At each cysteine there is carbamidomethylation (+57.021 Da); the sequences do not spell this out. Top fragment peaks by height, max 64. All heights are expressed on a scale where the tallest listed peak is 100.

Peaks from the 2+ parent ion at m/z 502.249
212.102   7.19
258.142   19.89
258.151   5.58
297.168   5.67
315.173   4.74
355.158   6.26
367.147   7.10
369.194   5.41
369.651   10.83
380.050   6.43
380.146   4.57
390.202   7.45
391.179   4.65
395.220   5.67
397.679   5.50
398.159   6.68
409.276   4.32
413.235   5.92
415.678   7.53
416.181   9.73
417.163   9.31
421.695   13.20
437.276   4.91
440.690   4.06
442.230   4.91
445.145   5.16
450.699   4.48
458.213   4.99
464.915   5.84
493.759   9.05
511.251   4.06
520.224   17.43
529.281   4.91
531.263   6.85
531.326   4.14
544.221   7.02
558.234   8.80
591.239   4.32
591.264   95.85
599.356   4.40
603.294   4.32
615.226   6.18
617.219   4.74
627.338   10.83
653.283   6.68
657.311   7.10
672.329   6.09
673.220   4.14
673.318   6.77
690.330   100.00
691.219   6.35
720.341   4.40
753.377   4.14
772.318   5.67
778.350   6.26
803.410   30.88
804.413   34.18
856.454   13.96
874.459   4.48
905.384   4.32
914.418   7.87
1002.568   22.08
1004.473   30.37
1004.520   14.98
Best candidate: AEIVAEDEK (0.99)
Molecular formula: C42H70N10O18 | Bond coverage: 5 of 8 | Protein: 3-dehydroquinate synthase (aroB, B8H332) | Taxon: Caulobacter vibrioides | Measured neutral mass: 1002.483 Da | Order not fixed by the main ion series: A1-E2, D7-K9
Explained peaks:
| m/z | ion |
|---|---|
| 391.179 | y3+ |
| 520.224 | y4+ |
| 591.264 | y5+ |
| 690.330 | y6+ |
| 803.410 | y7+ |
| 413.235 | b4+ |
| 258.142 | y2-H2O+ |
| 672.329 | y6-H2O+ |
| 458.213 | y8-NH3++ |

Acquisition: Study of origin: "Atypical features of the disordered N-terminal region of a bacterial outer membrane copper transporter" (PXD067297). Sample: Caulobacter vibrioides NA1000. The sample: strain: NA1000; medium: PYE. Proteolysis: trypsin. The instrument in this experiment was timsTOF Pro.